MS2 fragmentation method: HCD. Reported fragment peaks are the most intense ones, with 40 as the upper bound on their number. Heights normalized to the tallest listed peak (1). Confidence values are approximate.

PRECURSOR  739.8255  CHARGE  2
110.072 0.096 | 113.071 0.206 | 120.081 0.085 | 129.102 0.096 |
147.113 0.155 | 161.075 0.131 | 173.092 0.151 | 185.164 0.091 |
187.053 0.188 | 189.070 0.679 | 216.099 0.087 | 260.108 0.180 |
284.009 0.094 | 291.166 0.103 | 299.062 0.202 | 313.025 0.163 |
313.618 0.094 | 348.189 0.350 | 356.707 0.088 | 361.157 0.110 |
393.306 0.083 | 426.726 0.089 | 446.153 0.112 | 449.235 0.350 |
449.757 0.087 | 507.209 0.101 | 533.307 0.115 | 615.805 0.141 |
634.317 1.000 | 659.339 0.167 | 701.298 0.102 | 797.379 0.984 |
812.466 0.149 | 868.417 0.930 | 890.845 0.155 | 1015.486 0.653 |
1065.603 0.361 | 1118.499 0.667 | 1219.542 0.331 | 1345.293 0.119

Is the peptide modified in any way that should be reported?
Affirmative: carbamidomethylation on C4.

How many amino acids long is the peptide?
It has 14 residues.

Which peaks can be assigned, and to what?
ion	m/z
y1	147.11
y3	291.17
y4	348.19
y5	449.24
y7	634.32
y8	797.38
y9	868.42
y10	1015.49
y1-H2O	129.10
b4-H2O	446.15
internal AT	173.09
Imm-F	120.08

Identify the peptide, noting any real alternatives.
MATC[Carbamidomethyl]FAYGQTGSGK
Est. probability: 99%
Could also be: none close

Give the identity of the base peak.
The peak at m/z 634.317 is the ion y7, which here means the last 7 residues (GQTGSGK), charge 1+.